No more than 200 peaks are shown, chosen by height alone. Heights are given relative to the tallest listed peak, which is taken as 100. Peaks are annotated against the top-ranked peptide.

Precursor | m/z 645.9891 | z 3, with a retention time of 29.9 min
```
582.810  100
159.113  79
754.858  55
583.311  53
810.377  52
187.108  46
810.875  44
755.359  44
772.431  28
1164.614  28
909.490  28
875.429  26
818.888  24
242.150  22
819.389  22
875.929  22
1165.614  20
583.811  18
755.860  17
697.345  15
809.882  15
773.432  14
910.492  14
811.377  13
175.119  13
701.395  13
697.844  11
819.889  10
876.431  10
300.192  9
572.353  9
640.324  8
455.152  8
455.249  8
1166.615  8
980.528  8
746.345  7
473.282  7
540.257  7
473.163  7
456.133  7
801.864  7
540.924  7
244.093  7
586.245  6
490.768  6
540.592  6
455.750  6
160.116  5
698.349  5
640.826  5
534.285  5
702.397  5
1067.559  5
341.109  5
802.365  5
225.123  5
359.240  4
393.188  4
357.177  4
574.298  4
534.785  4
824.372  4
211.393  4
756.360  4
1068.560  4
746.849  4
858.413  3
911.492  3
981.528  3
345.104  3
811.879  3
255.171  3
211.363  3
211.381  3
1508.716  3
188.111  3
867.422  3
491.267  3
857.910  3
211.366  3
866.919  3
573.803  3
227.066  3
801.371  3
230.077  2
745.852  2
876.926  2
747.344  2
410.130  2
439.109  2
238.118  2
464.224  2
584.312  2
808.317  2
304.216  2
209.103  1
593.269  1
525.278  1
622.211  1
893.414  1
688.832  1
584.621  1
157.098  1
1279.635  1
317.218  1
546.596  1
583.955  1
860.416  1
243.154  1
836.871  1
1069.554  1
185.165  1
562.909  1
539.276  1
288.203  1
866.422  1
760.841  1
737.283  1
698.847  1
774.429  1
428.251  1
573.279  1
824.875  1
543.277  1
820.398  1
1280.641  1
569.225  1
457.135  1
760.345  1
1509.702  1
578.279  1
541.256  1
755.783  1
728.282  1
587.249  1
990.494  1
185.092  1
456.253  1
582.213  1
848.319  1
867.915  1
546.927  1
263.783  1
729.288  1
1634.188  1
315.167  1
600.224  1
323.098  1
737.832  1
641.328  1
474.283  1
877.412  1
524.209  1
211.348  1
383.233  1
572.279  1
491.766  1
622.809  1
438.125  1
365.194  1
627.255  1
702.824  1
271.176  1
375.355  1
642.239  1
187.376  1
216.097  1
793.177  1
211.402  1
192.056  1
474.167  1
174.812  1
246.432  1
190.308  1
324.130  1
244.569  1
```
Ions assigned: 175.119 -> y1+, 288.203 -> y2+, 359.240 -> y3+, 473.282 -> y4+, 572.353 -> y5+, 701.395 -> y6+, 772.431 -> y7+, 909.490 -> y8+, 455.249 -> y8++, 980.528 -> y9+, 490.768 -> y9++, 1067.559 -> y10+, 534.285 -> y10++, 1164.614 -> y11+, 582.810 -> y11++, 1279.635 -> y12+, 640.324 -> y12++, 697.345 -> y13++, 1508.716 -> y14+, 754.858 -> y14++, 818.888 -> y15++, 875.429 -> y16++, 583.955 -> y16+++, 187.108 -> b2+, 300.192 -> b3+, 428.251 -> b4+, 543.277 -> b5+, 271.176 -> y2-NH3+, 525.278 -> y10-H2O++, 573.803 -> y11-H2O++, 574.298 -> y11-NH3++, 688.832 -> y13-NH3++, 745.852 -> y14-H2O++, 746.345 -> y14-NH3++, 809.882 -> y15-H2O++, 810.377 -> y15-NH3++, 866.422 -> y16-H2O++, 866.919 -> y16-NH3++, 159.113 -> a2+, 157.098 -> internal PS-CO, 185.092 -> internal PS, 209.103 -> internal AH, 216.097 -> internal QD-CO, 230.077 -> internal DN, 242.150 -> internal IQ, 244.093 -> internal QD, 345.104 -> internal DND, 357.177 -> internal IQD, 393.188 -> internal PSAH, 464.224 -> internal PSAHA, 473.163 -> internal QDND, 593.269 -> internal PSAHAE, 160.116 -> a2+ isotope, 188.111 -> b2+ isotope, 243.154 -> internal IQ isotope, 455.750 -> y8++ isotope, 456.253 -> y8++ 2nd isotope, 474.167 -> internal QDND isotope, 474.283 -> y4+ isotope, 491.267 -> y9++ isotope, 491.766 -> y9++ 2nd isotope, 534.785 -> y10++ isotope, 583.311 -> y11++ isotope, 583.811 -> y11++ 2nd isotope, 584.312 -> y11++ 3rd isotope, 640.826 -> y12++ isotope, 641.328 -> y12++ 2nd isotope, 697.844 -> y13++ isotope, 698.349 -> y13++ 2nd isotope, 698.847 -> y13++ 3rd isotope, 702.397 -> y6+ isotope, 746.849 -> y14-NH3++ isotope, 747.344 -> y14-NH3++ 2nd isotope, 755.359 -> y14++ isotope, 755.860 -> y14++ 2nd isotope, 756.360 -> y14++ 3rd isotope, 773.432 -> y7+ isotope, 774.429 -> y7+ 2nd isotope, 810.875 -> y15-NH3++ isotope, 811.377 -> y15-NH3++ 2nd isotope, 811.879 -> y15-NH3++ 3rd isotope, 819.389 -> y15++ isotope, 819.889 -> y15++ 2nd isotope, 820.398 -> y15++ 3rd isotope, 867.422 -> y16-NH3++ isotope, 875.929 -> y16++ isotope, 876.431 -> y16++ 2nd isotope, 876.926 -> y16++ 3rd isotope, 910.492 -> y8+ isotope, 911.492 -> y8+ 2nd isotope, 981.528 -> y9+ isotope, 1068.560 -> y10+ isotope, 1069.554 -> y10+ 2nd isotope, 1165.614 -> y11+ isotope, 1166.615 -> y11+ 2nd isotope, 1280.641 -> y12+ isotope
Putative peptide: SVIQDNDPSAHAEVNAIR (0.99)
Elemental formula: C80H130N26O30; Intensity explained: 88%; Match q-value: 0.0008; Species: Synechocystis sp.; Precursor neutral mass: 1934.945 Da

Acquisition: Taxonomy: Synechocystis sp. PCC 6803 substr. GT-I. Conditions of this sample: strain: PCC 6803 substrain GT-I; material: cells; medium: BG-11; setting: turbidostat photobioreactor, artificial day-night light regime, 7% CO2. The proteins underwent trypsin digestion. Data were collected with HCD fragmentation on Q Exactive HF.